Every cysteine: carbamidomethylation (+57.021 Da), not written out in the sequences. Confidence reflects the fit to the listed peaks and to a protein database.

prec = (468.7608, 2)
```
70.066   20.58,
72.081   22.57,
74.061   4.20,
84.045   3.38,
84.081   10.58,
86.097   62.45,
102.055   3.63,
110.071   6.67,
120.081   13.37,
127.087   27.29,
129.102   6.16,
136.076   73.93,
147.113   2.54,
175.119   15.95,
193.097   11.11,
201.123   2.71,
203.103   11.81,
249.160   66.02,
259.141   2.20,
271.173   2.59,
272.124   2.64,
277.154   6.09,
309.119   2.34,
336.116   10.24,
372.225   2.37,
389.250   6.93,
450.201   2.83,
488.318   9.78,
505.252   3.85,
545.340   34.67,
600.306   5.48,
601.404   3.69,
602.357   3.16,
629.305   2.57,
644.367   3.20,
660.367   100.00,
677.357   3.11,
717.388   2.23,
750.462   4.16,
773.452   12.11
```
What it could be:
1. YIDGVLTR, 99%
Theoretical neutral mass: 935.5076 Da | Error: -0.6 ppm | Intensity explained: 71% | Species: Pseudomonas aeruginosa | Observed mass: 935.507 Da | Residues whose order the peaks leave open: L6-T7
Interpreted peaks: 72.08 -> imm. V, 74.06 -> imm. T, 86.10 -> imm. L/I, 136.08 -> imm. Y, 175.12 -> y1+, 249.16 -> a2+, 259.14 -> b2-H2O+, 272.12 -> int(DGV), 277.15 -> b2+, 372.23 -> y3-NH3+, 389.25 -> y3+, 488.32 -> y4+, 545.34 -> y5+, 660.37 -> y6+, 773.45 -> y7+

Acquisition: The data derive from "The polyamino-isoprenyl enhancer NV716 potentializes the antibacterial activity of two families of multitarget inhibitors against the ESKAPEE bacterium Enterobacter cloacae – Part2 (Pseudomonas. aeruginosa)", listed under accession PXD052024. The sample material stems from Pseudomonas aeruginosa BWHPSA046. Protease for the digest: trypsin. Measured on Q Exactive Plus. The software merged each recognised isotope cluster into one peak at charge 1.